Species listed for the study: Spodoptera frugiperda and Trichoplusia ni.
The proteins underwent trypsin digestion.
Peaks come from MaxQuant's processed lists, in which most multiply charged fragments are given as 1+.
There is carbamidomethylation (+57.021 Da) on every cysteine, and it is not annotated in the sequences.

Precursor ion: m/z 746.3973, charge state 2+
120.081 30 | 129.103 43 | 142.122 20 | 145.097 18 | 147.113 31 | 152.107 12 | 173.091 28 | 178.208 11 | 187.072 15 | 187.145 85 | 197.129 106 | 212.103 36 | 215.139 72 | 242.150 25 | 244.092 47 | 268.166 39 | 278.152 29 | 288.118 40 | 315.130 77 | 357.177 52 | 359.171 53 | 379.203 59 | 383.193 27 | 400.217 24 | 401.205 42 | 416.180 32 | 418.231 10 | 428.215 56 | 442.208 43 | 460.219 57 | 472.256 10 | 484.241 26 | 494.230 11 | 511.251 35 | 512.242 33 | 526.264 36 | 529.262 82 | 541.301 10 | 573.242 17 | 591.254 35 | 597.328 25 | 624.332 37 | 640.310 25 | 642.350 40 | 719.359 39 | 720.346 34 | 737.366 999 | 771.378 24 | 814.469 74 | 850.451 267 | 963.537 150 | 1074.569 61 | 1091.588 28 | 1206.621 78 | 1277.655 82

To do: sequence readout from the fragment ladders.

Taking the precursor at m/z 746.3973 with its charge of 2+, we get a neutral mass of 1490.780 Da.

Take water plus a proton (19.018) as the start and read the y series from the C-terminus:
y1 147.113: +128.095 = K
y2 278.152: +131.039 = M
y3 379.203: +101.051 = T
y4 526.264: +147.061 = F
y5 640.310: +114.046 = N
y6 737.366: +97.056 = P
y7 850.451: +113.085 = L/I
y8 963.537: +113.086 = L/I
y9 1091.588: +128.051 = Q
y10 1206.621: +115.033 = D
y11 1277.655: +71.034 = A
Last y ion to MH+: 214.13 = a mass that would fit L/I + T

We read the b series from the N-terminus, starting from a proton (1.007):
b2 215.139: +214.132 = a mass that would fit L/I + T
b ion 401.205: +186.066 = a mass that would fit W, or A + D, or E + G
b ion 529.262: +128.057 = Q
b ion 642.350: +113.088 = L/I

Partial sequence: {214.132}ADQLLPNFTMK. I and L are not distinguished.

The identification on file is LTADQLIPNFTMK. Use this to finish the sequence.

LT accounts for the 214.132 gap (calc. 214.132).
Calculated mass 1490.780 Da; observed 1490.780 Da.

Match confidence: confident
Peak labels: 737.366 y6, 850.451 y7, 963.537 y8, 197.129 b2-H2O, 187.145 a2, 529.262 b5, 1277.655 y11, 1206.621 y10, 315.130 int(ADQ), 215.139 b2, 1074.569 y9-NH3, 379.203 y3, 460.219 int(PNFT), 428.215 int(ADQL), 359.171 int(PNF), 357.177 int(DQL), 244.092 int(DQ), 129.103 y1-H2O, 401.205 b4, 642.350 b6, 288.118 int(TAD), 268.166 b3-H2O, 719.359 y6-H2O, 624.332 b6-H2O, 526.264 y4, 212.103 int(PN), 511.251 b5-H2O, 720.346 y6-NH3, 512.242 b5-NH3, 416.180 int(TADQ), 147.113 y1, 120.081 immonium F, 278.152 y2, 173.091 int(TA), 1091.588 y9, 383.193 b4-H2O, 640.310 y5, 242.150 int(QL), 145.097 int(TA-CO), 187.072 int(AD), 472.256 int(IPNF)